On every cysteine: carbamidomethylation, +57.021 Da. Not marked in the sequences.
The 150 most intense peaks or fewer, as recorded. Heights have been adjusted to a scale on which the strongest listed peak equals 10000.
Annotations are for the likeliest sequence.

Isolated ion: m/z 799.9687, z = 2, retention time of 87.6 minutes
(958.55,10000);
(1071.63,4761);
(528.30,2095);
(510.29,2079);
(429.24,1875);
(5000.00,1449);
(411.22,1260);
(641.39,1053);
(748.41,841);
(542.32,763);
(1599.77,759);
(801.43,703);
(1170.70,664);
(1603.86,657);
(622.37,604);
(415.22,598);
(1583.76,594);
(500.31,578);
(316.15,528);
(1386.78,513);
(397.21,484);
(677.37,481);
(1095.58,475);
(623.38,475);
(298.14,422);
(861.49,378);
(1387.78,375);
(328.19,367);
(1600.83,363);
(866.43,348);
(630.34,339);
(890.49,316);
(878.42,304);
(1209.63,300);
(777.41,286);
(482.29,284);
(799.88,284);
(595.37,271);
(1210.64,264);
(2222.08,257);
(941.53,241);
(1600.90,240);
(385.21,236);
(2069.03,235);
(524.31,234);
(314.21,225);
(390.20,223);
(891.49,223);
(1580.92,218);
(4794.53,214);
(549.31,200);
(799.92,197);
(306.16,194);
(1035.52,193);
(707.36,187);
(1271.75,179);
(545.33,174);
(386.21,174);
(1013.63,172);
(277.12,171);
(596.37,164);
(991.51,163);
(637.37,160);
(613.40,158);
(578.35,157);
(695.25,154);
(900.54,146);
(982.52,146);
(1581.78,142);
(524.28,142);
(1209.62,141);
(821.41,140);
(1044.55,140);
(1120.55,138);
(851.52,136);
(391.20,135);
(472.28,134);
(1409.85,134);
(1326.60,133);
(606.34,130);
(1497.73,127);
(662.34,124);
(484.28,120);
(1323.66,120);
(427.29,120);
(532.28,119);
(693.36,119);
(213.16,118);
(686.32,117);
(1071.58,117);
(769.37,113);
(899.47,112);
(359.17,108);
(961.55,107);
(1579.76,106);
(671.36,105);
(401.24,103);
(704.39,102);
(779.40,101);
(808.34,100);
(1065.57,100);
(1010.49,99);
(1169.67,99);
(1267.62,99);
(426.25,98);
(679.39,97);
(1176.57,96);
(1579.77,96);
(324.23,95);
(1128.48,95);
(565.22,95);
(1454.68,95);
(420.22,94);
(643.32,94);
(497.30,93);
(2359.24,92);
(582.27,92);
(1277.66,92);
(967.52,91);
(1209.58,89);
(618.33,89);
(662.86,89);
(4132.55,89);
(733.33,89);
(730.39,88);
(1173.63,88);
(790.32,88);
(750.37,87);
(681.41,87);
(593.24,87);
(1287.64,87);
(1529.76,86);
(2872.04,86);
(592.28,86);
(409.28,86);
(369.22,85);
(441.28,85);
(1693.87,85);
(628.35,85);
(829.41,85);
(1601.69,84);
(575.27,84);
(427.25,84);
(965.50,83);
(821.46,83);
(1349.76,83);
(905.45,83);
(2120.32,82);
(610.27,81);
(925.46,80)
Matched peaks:
549.31: y4
677.37: y5 +Q
748.41: y6 +A
861.49: y7 +I
958.55: y8 +P
1071.63: y9 +L
1170.70: y10 +V
1271.75: y11 +T
1386.78: y12 +D
213.16: b2 +IV
328.19: b3 +D
429.24: b4 +T
528.30: b5 +V
641.39: b6 +L
851.52: b8 +PI
532.28: y4-NH3
941.53: y8-NH3
411.22: b4-H2O
510.29: b5-H2O
401.24: a4
500.31: a5
613.40: a6
298.14: internal VDT-H2O
314.21: internal TVL
316.15: internal VDT
324.23: internal LPI
415.22: internal VDTV
524.28: internal PIAQN
637.37: internal PIAQNL
1387.78: y12 isotope
Peptide call: IVDTVLPIAQNLFR, high
Mass error: +2.3 ppm
Explained intensity: 58%
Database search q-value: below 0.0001

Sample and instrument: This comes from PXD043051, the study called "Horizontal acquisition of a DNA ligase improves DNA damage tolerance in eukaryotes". In terms of species, the sample is from Adineta vaga. Recorded for this sample: material: whole animal soluble protein extract. Proteins were digested with trypsin. The peptides were measured on timsTOF Pro.